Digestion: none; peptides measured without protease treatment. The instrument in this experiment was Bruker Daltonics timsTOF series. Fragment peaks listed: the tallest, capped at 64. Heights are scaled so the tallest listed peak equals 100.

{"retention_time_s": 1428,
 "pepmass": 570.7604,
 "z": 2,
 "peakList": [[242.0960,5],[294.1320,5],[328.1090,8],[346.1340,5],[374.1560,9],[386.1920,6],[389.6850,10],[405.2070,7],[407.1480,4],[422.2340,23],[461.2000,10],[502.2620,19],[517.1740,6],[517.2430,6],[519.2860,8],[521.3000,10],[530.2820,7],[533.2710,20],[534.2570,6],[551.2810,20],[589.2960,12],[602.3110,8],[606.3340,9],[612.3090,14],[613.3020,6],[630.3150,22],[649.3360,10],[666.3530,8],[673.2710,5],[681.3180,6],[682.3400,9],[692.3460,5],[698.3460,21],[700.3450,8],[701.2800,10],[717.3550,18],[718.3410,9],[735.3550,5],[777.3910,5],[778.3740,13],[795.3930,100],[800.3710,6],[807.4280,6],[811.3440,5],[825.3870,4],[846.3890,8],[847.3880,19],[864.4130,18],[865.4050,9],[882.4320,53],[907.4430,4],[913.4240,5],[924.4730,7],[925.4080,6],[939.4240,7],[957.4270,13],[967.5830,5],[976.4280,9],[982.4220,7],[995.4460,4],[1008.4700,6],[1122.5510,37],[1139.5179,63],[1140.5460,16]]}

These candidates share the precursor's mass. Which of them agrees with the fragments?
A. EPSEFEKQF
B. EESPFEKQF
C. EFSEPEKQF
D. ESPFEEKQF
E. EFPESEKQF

The answer is B. Matching b and y ions: 4 for A, 7 for B, 5 for C, 5 for D and 4 for E.

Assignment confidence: 99%
Identified fragments: 328.1090 is b3-H2O; 346.1340 is b3; 389.6850 is y6-NH3²⁺; 405.2070 is y3-NH3; 422.2340 is y3; 461.2000 is internal ESPF; 502.2620 is internal PFEK; 533.2710 is y4-H2O; 534.2570 is y4-NH3; 551.2810 is y4; 630.3150 is internal PFEKQ; 681.3180 is y5-NH3; 698.3460 is y5; 701.2800 is b6-H2O; 777.3910 is y6-H2O; 778.3740 is y6-NH3; 795.3930 is y6; 847.3880 is b7; 864.4130 is y7-H2O; 865.4050 is y7-NH3; 882.4320 is y7; 957.4270 is b8-H2O